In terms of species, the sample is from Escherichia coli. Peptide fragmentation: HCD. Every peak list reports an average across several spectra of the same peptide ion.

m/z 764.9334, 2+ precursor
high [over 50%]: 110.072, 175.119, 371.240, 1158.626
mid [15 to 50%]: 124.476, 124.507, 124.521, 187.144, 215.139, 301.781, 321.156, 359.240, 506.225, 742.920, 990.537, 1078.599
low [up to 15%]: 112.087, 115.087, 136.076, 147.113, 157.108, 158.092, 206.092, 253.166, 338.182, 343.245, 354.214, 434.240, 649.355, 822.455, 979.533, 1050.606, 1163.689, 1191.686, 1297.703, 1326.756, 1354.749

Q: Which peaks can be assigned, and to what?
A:
  175.119 y1
  338.182 y2
  990.537 y9
  1158.626 y11
  215.139 b2
  371.240 b3
  354.214 b7^2
  979.533 b10
  1078.599 b11
  1191.686 b12
  1354.749 b13
  157.108 y1-H2O
  158.092 y1-NH3
  321.156 y2-NH3
  434.240 y3-NH3
  1297.703 y12-NH3
  649.355 y12-NH3^2
  187.144 a2
  343.245 a3
  1050.606 a11
  1163.689 a12
  1326.756 a13
  112.087 R-NH3 immonium
  136.076 Y immonium

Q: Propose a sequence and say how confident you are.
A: TLRPAPANTGVIYR
Estimated probability: 0.99